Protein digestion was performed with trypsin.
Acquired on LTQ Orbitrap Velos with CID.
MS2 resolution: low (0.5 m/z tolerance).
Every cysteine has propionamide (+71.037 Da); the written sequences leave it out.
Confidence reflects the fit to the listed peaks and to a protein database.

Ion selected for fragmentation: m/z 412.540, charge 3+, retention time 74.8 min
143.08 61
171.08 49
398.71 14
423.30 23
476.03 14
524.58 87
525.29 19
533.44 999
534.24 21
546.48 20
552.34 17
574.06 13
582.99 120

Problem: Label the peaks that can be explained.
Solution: y8²⁺ at 533.44, y9²⁺ +V at 582.99, b2 +AV at 171.08, y8-H2O²⁺ at 524.58, a2 at 143.08

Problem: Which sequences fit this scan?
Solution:
1. AVDHFNEYIK	0.99

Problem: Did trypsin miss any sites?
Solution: No missed sites.